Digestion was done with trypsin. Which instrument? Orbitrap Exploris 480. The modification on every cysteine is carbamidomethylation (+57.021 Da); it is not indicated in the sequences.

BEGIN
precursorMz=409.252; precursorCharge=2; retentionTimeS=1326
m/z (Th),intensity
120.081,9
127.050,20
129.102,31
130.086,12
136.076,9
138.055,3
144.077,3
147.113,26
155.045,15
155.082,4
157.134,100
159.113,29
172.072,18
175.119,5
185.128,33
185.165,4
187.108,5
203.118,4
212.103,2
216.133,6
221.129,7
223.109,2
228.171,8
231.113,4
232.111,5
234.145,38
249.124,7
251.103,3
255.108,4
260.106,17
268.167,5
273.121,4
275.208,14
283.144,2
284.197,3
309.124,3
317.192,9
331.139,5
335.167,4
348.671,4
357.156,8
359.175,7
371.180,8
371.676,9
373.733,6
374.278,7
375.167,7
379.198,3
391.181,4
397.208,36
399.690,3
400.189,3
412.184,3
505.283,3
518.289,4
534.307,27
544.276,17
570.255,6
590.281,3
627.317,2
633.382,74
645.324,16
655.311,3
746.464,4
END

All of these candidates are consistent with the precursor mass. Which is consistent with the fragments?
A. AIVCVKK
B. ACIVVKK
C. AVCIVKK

Best fit: A

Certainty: confident, 99%
Fragment matches:
y(1)-H2O+ 129.10
y(1)-NH3+ 130.09
y(1)+ 147.11
a(2)+ 157.13
b(2)+ 185.13
internal VK 228.17
internal VC-CO 232.11
internal VC 260.11
y(2)+ 275.21
b(3)+ 284.20
y(5)++ 317.19
internal VCV 359.18
y(6)++ 373.73
y(3)+ 374.28
y(4)+ 534.31
y(5)+ 633.38
y(6)+ 746.46